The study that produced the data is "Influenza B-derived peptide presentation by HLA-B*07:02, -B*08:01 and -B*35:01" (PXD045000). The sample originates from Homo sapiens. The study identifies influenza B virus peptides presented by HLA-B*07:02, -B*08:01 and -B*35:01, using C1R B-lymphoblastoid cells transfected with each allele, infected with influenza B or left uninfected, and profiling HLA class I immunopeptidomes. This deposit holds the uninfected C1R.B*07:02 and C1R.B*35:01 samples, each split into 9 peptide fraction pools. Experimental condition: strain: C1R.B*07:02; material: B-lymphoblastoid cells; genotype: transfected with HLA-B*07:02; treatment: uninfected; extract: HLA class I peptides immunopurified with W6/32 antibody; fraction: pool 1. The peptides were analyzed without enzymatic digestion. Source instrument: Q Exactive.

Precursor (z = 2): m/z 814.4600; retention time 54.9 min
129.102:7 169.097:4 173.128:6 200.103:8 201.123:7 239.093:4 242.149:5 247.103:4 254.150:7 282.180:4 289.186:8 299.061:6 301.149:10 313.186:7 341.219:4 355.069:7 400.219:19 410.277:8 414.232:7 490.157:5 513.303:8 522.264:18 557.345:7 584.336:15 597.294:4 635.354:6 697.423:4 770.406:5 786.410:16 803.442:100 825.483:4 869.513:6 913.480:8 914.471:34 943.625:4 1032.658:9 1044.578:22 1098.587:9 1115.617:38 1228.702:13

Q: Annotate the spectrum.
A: int. PA 169.097 | a2 173.128 | int. AQ 200.103 | b2 201.123 | int. QI 242.149 | y3 247.103 | b3-H2O 254.150 | int. PAL 282.180 | int. TAQ 301.149 | int. AQI 313.186 | b4 400.219 | int. PALK 410.277 | int. TAQI 414.232 | b5 513.303 | y5 522.264 | int. PALKF 557.345 | b6 584.336 | y6 635.354 | b7 697.423 | y8-NH3 786.410 | y8 803.442 | b8 825.483 | y9-NH3 914.471 | y10 1044.578 | y11-NH3 1098.587 | y11 1115.617 | y12 1228.702

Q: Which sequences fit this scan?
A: VTAQIALQPALKFNGG [99%]